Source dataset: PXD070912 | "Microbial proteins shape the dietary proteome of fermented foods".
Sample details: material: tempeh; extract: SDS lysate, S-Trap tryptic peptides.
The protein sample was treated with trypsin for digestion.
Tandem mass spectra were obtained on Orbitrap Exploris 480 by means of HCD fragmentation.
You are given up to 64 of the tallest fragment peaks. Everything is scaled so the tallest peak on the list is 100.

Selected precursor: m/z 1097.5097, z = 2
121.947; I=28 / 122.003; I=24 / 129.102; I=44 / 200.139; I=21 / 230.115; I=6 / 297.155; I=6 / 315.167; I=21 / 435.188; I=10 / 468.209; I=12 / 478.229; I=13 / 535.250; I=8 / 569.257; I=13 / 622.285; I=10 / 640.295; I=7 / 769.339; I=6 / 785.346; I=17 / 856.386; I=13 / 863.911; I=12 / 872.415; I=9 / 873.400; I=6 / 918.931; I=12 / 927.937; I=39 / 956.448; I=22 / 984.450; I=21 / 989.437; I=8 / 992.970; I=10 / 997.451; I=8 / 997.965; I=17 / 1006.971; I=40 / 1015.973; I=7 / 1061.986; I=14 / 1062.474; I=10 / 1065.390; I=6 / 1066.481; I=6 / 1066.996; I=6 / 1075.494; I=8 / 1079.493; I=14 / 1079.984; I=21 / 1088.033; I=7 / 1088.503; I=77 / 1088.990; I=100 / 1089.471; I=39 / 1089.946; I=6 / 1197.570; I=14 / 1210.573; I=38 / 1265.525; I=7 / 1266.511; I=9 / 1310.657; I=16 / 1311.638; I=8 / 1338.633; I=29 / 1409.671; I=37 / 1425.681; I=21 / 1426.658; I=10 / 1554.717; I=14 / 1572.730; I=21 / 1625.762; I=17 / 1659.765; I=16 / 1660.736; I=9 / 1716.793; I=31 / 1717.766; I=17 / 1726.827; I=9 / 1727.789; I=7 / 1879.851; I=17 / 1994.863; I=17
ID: AKDYGSYAQGRIN[Deamidated]EATQGTY 95%
Modified residues: deamidation on N13
Formula: C94H140N26O35
Precursor mass error: +3.4 ppm
Share of listed intensity explained: 71%
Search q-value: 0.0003
Precursor neutral mass: 2193.005 Da
Order taken from the database: G10-R11
Interpreted peaks: 200.139 -> b(2), 230.115 -> int. TQ, 297.155 -> b(3)-H2O, 315.167 -> b(3), 468.209 -> y(4), 478.229 -> b(4), 535.250 -> b(5), 569.257 -> y(5), 622.285 -> b(6), 640.295 -> y(6), 769.339 -> y(7), 785.346 -> b(7), 856.386 -> b(8), 863.911 -> b(16)++, 918.931 -> b(17)-H2O++, 927.937 -> b(17)++, 956.448 -> b(18)++, 984.450 -> b(9), 989.437 -> y(18)-NH3++, 997.451 -> y(9), 997.965 -> b(19)-H2O++, 1006.971 -> b(19)++, 1061.986 -> y(19)++, 1088.503 -> precursor-H2O++, 1088.990 -> precursor-NH3++, 1197.570 -> b(11), 1210.573 -> y(11), 1310.657 -> b(12), 1338.633 -> y(12), 1409.671 -> y(13), 1425.681 -> b(13), 1554.717 -> b(14), 1572.730 -> y(14), 1625.762 -> b(15), 1659.765 -> y(15), 1716.793 -> y(16), 1879.851 -> y(17), 1994.863 -> y(18)